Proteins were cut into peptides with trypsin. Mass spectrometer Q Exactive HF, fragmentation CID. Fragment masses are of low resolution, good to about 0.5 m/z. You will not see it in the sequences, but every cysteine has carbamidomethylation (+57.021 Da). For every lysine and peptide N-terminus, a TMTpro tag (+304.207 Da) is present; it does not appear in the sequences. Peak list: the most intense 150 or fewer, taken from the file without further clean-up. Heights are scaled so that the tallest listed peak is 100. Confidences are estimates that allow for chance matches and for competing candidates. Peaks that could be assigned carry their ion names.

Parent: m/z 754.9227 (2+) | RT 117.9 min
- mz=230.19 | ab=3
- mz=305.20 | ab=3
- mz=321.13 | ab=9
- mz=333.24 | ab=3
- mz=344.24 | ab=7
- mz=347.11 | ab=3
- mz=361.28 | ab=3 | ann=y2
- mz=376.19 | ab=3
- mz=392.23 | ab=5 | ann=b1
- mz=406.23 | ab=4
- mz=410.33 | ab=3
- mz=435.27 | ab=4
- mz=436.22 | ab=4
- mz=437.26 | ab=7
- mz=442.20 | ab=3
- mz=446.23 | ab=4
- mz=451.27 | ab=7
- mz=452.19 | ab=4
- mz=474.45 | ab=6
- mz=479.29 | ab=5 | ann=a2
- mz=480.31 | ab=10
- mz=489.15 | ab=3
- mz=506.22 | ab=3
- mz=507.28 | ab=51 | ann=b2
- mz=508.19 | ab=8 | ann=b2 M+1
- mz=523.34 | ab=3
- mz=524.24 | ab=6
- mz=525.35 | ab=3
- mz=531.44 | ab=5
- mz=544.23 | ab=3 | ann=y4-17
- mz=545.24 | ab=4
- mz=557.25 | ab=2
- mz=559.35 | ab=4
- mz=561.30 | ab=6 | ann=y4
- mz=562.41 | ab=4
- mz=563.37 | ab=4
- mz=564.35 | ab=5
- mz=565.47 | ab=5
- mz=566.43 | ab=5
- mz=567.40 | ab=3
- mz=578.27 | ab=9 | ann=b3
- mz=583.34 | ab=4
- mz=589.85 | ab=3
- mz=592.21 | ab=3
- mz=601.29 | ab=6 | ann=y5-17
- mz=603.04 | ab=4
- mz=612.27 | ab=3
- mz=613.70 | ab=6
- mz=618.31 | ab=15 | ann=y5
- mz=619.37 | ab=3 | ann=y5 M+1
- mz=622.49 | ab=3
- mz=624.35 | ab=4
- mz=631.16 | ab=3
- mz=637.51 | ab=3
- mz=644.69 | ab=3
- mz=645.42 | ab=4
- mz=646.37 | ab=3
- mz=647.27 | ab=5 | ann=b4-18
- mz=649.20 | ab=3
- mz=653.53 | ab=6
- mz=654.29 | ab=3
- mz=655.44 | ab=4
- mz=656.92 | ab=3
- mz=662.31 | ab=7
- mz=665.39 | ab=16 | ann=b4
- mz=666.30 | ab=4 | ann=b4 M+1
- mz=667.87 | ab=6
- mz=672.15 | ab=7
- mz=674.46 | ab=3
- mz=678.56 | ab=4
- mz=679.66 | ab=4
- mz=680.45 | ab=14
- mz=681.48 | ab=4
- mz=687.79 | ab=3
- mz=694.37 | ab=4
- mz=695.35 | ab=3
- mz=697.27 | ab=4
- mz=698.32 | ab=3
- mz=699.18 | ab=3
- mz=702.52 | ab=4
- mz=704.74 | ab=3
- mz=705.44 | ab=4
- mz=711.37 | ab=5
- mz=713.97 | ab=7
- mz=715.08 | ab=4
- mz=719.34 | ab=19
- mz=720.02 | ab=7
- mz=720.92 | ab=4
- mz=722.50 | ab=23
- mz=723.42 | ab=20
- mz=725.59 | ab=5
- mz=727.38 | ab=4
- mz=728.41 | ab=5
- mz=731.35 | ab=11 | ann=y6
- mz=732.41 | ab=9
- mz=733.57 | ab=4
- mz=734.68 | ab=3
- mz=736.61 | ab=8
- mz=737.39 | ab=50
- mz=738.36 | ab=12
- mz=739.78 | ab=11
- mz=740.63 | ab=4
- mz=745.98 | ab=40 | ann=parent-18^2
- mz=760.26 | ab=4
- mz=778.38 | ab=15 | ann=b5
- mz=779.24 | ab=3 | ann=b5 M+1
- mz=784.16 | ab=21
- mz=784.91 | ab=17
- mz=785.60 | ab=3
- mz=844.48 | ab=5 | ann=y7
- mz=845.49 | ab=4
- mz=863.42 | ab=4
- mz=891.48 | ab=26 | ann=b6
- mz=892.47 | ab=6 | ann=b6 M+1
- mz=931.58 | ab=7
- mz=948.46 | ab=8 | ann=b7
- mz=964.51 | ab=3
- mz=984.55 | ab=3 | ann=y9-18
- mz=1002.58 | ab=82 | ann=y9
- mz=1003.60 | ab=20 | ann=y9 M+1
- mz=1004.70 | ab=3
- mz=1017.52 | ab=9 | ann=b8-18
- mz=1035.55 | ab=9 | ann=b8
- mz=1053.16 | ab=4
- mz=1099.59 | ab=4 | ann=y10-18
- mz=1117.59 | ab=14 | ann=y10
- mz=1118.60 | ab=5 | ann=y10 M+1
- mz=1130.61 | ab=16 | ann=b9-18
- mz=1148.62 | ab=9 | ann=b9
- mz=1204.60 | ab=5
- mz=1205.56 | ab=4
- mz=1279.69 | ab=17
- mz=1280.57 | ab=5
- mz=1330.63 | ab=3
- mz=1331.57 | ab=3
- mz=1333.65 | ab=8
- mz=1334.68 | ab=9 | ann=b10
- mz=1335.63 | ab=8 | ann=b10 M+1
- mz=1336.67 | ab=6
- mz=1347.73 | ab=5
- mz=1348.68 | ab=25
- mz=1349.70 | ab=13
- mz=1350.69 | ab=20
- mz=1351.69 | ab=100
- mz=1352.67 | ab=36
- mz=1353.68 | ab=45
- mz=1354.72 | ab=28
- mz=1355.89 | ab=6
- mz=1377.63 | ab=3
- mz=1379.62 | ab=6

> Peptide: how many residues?
The peptide has 11 residues.

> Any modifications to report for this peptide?
None.

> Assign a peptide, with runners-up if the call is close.
SDASLLGSLWR (0.99)

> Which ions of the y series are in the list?
y2, y4, y5, y6, y7, y9 and y10.

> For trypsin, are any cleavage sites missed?
It has none.